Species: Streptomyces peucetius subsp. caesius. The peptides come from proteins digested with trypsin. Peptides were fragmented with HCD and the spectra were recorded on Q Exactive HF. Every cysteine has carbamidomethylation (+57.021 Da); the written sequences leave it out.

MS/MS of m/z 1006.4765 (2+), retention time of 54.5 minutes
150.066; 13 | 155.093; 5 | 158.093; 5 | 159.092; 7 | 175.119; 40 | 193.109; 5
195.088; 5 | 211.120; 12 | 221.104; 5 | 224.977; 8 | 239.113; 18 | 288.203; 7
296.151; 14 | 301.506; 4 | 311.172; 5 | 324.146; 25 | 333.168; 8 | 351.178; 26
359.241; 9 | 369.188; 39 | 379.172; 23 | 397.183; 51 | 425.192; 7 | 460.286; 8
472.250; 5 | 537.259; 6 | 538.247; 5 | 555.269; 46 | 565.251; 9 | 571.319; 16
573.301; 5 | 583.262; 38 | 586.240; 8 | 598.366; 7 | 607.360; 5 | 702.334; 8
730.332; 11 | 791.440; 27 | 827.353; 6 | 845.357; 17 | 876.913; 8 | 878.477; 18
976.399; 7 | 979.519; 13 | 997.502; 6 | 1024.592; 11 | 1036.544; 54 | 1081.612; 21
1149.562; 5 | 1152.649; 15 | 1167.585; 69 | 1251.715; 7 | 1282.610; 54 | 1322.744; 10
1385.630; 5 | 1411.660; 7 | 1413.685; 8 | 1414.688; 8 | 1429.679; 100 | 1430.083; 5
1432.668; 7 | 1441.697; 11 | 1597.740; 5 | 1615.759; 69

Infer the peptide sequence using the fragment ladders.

A precursor at m/z 1006.4765 with charge 2+ means a neutral mass of 2010.938 Da.

y series | from C-terminus | start H2O + H+ (19.018):
y1 175.119: +156.101 = R
y2 288.203: +113.084 = L/I
y3 359.241: +71.038 = A
y4 460.286: +101.045 = T
y5 607.360: +147.074 = F
y7 791.440: +184.080 = maybe P + S; order not shown
y8 878.477: +87.037 = S
y9 979.519: +101.042 = T
y10 1036.544: +57.025 = G
y11 1167.585: +131.041 = M
y12 1282.610: +115.025 = D
y13 1429.679: +147.069 = F
y14 1615.759: +186.080 = W
Remainder from the last y ion to MH+: 396.19 = unidentified residues

b ladder from the N-terminus, baseline proton = 1.007:
b(n) 397.183: +396.176 = unidentified residues
b(n) 583.262: +186.079 = W
b(n) 730.332: +147.070 = F
b(n) 845.357: +115.025 = D
b(n) 976.399: +131.042 = M

Putting the steps together: (396.176 Da)WFDMGTS(184.080 Da)FTALR. This is not a full sequence. Leu and Ile weigh the same, so both are written L.

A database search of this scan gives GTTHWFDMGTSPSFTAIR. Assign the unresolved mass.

396.176 = GTTH (calculated 396.176)
184.080 = PS (calculated 184.085)
Calculated mass 2010.926 Da; observed 2010.938 Da.

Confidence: 0.99
Fragment matches: 175.119 = y1+ | 288.203 = y2+ | 359.241 = y3+ | 460.286 = y4+ | 607.360 = y5+ | 791.440 = y7+ | 878.477 = y8+ | 979.519 = y9+ | 1036.544 = y10+ | 1167.585 = y11+ | 1282.610 = y12+ | 1429.679 = y13+ | 1615.759 = y14+ | 876.913 = y15++ | 397.183 = b4+ | 583.262 = b5+ | 730.332 = b6+ | 845.357 = b7+ | 976.399 = b8+ | 827.353 = b15++ | 158.093 = y1-NH3+ | 1411.660 = y13-H2O+ | 1597.740 = y14-H2O+ | 379.172 = b4-H2O+ | 565.251 = b5-H2O+ | 369.188 = a4+ | 555.269 = a5+ | 702.334 = a6+ | 211.120 = int(TH-CO) | 221.104 = int(TH-H2O) | 239.113 = int(TH) | 296.151 = int(HW-CO) | 324.146 = int(HW) | 425.192 = int(THW) | 586.240 = int(HWFD) | 159.092 = imm(W)